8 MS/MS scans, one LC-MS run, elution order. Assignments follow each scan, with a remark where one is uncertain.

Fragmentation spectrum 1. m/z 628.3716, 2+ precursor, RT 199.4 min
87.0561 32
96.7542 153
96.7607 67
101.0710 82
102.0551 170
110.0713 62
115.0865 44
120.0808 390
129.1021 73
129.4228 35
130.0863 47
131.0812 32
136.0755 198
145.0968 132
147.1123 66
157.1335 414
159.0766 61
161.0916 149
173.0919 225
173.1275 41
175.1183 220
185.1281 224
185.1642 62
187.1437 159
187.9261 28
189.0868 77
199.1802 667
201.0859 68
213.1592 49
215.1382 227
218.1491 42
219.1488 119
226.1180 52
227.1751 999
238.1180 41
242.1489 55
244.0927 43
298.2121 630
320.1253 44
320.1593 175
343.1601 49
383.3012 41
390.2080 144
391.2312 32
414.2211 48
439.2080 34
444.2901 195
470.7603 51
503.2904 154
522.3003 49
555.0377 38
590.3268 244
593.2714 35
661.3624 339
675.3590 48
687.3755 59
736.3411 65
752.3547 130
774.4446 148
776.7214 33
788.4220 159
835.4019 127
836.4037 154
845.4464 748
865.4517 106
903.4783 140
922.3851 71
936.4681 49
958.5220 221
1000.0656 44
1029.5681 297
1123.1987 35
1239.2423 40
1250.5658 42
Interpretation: LLAIGTQN(deam)GVIR, 98%
Chemical formula: C55H98N16O17; Residues the ladder does not order: Q7-N8, G9-I11
Explained peaks:
227.1751: b2+
845.4464: y8+
199.1802: a2+
298.2121: b3+
157.1335: internal-LA-CO
1029.5681: y10+
185.1281: internal-LA
958.5220: y9+
175.1183: y1+
444.2901: y4+
788.4220: y7+
101.0710: imm. Q
185.1642: internal-VI-CO
159.0766: internal-GT
687.3755: y6+
242.1489: internal-AIG
470.7603: y9-H2O++
213.1592: internal-VI
414.2211: y8-H2O++
244.0927: internal-QN(deam)
131.0812: internal-GT-CO

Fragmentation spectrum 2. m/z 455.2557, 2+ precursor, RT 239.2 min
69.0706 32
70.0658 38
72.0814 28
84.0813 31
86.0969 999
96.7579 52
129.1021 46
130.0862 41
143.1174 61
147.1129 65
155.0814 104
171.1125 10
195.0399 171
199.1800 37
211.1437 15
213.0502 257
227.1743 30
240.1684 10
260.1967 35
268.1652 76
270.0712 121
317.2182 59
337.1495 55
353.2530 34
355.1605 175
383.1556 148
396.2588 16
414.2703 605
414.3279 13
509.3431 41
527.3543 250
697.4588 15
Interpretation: DN(-nh3)GIIPGIK, 75%
Explained peaks:
86.0969: imm. L/I
414.2703: y4+
213.0502: b2+
527.3543: y5+
355.1605: a4+
195.0399: b2-H2O+
383.1556: b4+
270.0712: b3+
155.0814: internal-PG
268.1652: internal-IPG
147.1129: y1+
143.1174: internal-GI-CO
317.2182: y3+
129.1021: y1-H2O+
130.0862: y1-NH3+
70.0658: imm. P
199.1800: internal-II-CO
260.1967: y2+
84.0813: imm. K-NH3
227.1743: internal-II
396.2588: y4-H2O+
697.4588: y7+
211.1437: internal-IP
171.1125: internal-GI

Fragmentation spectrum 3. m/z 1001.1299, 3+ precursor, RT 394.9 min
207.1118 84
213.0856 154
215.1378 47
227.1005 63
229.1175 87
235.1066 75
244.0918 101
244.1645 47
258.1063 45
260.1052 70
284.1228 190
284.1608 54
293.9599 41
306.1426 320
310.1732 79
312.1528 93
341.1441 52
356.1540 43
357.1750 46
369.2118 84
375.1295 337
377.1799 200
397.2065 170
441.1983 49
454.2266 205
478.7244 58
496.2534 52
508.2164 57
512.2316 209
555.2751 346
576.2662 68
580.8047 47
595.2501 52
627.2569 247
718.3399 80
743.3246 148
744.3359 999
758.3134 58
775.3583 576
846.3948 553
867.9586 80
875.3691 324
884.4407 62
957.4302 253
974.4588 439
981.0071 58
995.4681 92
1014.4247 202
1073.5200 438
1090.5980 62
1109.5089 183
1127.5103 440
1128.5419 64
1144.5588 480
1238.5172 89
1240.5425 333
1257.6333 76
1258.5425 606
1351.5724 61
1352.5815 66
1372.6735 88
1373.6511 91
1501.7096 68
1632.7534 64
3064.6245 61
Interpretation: AYAAMSYENPASIMQDLAVQAGYTGSYK at M+1, 60%; alternatively AYAAMSYENPASIMQ(deam)DLAVQAGYTGSYK, 35%
Either deamidation, or the instrument picked a heavier isotope.
Explained peaks (best match):
775.3583: y7+
846.3948: y8+
1144.5588: y11+
974.4588: y9+
1073.5200: y10+
555.2751: y5+
375.1295: internal-MQD
306.1426: b3+
957.4302: y9-NH3+
454.2266: y4+
377.1799: b4+
397.2065: y3+
244.0918: internal-EN
1238.5172: b12-H2O+
1372.6735: y13+
229.1175: internal-DL
207.1118: a2+
369.2118: internal-PASI
718.3399: y6+
310.1732: y2+
1257.6333: y12+
235.1066: b2+
260.1052: internal-MQ
1352.5815: b13-NH3+
758.3134: b7+
478.7244: y9-H2O++
508.2164: b5+
341.1441: internal-ENP
595.2501: b6+
357.1750: internal-QDL

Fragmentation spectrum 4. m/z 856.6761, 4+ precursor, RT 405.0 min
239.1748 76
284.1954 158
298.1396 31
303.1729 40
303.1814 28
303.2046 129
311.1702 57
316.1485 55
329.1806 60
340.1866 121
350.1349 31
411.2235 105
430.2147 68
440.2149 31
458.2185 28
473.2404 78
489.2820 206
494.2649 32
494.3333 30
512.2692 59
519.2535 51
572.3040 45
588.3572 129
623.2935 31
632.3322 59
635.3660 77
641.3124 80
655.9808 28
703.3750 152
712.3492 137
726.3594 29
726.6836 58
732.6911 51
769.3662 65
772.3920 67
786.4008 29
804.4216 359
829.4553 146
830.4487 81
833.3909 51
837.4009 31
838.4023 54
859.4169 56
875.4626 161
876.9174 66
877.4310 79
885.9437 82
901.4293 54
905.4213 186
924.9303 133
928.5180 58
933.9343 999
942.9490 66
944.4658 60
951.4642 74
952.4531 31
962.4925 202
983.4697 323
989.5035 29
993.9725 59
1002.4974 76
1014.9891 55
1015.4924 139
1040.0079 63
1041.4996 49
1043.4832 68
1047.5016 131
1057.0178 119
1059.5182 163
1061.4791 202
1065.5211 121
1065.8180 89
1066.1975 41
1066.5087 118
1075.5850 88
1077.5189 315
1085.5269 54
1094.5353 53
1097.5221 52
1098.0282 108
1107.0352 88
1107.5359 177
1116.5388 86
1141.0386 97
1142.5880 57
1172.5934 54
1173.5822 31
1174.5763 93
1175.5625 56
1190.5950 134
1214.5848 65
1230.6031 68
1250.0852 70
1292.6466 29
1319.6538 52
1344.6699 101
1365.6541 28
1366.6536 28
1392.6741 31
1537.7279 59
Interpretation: GLLPIEATEAFSDLVGGSQSMEDFVGHTSATKK at M+1, 99%
Chemical formula: C149H236N38O52S; Residues the ladder does not order: G1-L3, P4-I5, E6-E9, S20-M21, E22-D23, G26-H27, T28-K33
Explained peaks:
933.9343: y18++
983.4697: y19++
905.4213: y17++
284.1954: b3+
829.4553: y8+
924.9303: y18-H2O++
340.1866: internal-PIE
1098.0282: y21++ iso1
411.2235: internal-PIEA
1344.6699: b13+
1141.0386: y22++
1174.5763: y11-NH3+ iso1
1075.5850: y10+
641.3124: internal-PIEATE
635.3660: y6+
1250.0852: y24++
876.9174: y16++
769.3662: y14++
1214.5848: y23++
1040.0079: y20++
512.2692: internal-PIEAT
1537.7279: y14+
928.5180: y9+
316.1485: internal-SDL
1172.5934: y11-H2O+
1097.5221: y21++
1319.6538: y12+
833.3909: y15++
298.1396: internal-SDL-H2O
350.1349: internal-FSD
1173.5822: y11-NH3+
494.3333: b5+
655.9808: y19+++

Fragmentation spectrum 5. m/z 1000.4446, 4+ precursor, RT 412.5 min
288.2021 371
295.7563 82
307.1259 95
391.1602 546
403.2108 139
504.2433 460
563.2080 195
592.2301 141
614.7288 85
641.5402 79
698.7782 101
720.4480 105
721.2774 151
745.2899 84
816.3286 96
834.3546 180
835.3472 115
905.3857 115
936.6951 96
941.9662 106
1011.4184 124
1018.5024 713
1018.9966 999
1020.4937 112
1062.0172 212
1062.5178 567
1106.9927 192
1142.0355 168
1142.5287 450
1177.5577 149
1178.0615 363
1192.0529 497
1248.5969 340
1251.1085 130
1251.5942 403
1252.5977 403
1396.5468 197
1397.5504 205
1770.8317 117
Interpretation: LESM(ox)DEIAN(deam)DFDVFAC(cam)SPGLGAFELLKDETMMPMR at M+2, 65%; alternatively LESM(ox)DEIANDFDVFAC(cam)SPGLGAFELLKDETMMPMR at M+3, 25%
Either deamidation, or the instrument picked a heavier isotope.
Explained peaks (best match):
1018.9966: y18++ iso1
1018.5024: y18++
1062.5178: y19++ iso1
1142.5287: y20++ iso1
1252.5977: y10+ iso1
1251.5942: y10+
1178.0615: y21++ iso1
1062.0172: y19++
1397.5504: b12+
834.3546: b7+
1142.0355: y20++
721.2774: b6+
1177.5577: y21++
592.2301: b5+
403.2108: y3+
1251.1085: y22++
905.3857: b8+
816.3286: b7-H2O+

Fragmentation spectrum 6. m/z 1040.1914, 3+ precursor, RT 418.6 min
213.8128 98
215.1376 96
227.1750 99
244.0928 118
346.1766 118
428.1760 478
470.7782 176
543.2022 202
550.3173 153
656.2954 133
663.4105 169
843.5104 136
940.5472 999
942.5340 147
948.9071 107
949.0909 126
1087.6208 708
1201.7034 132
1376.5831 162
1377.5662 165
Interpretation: LYSLSEFEEYDPSQDLIFPPELLIMK at M+2, 60%
Explained peaks:
940.5472: y8+
1087.6208: y9+
428.1760: internal-DPSQ
470.7782: y8++
1376.5831: b11+
550.3173: internal-PPELL
843.5104: y7+
244.0928: internal-QD
346.1766: b3-H2O+
227.1750: internal-LI

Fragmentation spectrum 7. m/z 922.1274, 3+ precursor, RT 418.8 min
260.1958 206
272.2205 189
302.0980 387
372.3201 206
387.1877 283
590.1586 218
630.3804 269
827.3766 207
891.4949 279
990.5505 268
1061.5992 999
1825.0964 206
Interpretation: ADDINGQIEWAM(ox)DLLAVNFGAEILK at M+2, 70%; alternatively ADDIN(deam)GQIEWAM(ox)DLLAVNFGAEILK at M+1, 20%
Either deamidation, or the instrument picked a heavier isotope.
Explained peaks (best match):
1061.5992: y10+
302.0980: b3+
891.4949: y8+
630.3804: y6+
990.5505: y9+
827.3766: b8+
260.1958: y2+

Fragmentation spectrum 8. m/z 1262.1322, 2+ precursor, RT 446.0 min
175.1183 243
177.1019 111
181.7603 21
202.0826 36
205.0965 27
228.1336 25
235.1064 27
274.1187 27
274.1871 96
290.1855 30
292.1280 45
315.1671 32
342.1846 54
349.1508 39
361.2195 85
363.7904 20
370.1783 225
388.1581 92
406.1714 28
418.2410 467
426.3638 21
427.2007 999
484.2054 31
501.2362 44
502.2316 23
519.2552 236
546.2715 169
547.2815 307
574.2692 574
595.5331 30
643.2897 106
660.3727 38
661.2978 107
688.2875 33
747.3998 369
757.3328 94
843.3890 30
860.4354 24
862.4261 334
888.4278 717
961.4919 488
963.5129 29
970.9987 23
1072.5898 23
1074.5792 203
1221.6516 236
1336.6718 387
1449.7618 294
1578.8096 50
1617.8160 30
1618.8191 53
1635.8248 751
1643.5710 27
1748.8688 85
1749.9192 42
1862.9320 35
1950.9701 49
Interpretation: C(pyrocam)LIGFSNIGELDFIVDSIEGSVR, 40%
Explained peaks:
427.2007: b4+
1635.8248: y15+
888.4278: b8+
574.2692: b5+
961.4919: y9+
418.2410: y4+
1336.6718: y12+
747.3998: y7+
862.4261: y8+
547.2815: y5+
1449.7618: y13+
175.1183: y1+
1221.6516: y11+
370.1783: b3+
1074.5792: y10+
546.2715: a5+
177.1019: internal-GF-CO
661.2978: b6+
643.2897: b6-H2O+
274.1871: y2+
757.3328: b7-H2O+
361.2195: y3+
342.1846: a3+
1618.8191: y15-H2O+ iso1
1578.8096: y14+
292.1280: internal-GFS
349.1508: internal-FSN
660.3727: y6+
202.0826: internal-SN
1862.9320: y17+
315.1671: internal-SNI
1617.8160: y15-H2O+
406.1714: internal-GFSN
274.1187: internal-GFS-H2O
235.1064: internal-FS
205.0965: internal-GF
228.1336: internal-NI
860.4354: a8+

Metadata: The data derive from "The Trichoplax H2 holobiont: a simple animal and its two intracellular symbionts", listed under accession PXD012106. The analysed material came from Trichoplax sp. H2. The sample: material: whole animals. Proteolytic enzyme: trypsin. Instrument used: Q Exactive. Fragmentation used: HCD.